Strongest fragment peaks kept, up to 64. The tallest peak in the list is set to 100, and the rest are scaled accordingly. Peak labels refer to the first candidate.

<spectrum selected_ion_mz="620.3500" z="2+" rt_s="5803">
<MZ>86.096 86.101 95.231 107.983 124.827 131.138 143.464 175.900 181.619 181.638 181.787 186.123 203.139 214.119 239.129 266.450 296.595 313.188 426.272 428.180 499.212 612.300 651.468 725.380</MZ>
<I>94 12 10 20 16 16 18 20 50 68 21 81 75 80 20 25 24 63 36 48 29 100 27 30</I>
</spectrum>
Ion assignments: 203.139 (y2 +IA) | 214.119 (b2 +NV) | 313.188 (b3 +V) | 426.272 (b4 +L) | 186.123 (a2) | 428.180 (internal PTGGD) | 499.212 (internal PTGGDA) | 86.096 (immonium L/I)
Call: NVVLPTGGDAIIA
Probability correct: 80%
Also possible: none of these, probability 20%
Observed mass: 1238.685 Da

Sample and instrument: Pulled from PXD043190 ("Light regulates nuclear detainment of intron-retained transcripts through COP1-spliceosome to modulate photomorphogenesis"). Taxon: Arabidopsis thaliana. The sample: genotype: DCS1 overexpression (YFP tag); treatment: immunoprecipitation bait DCS1 (YFP tag). Proteolysis was carried out with trypsin. The spectra come from Orbitrap Fusion, and fragmentation was by HCD.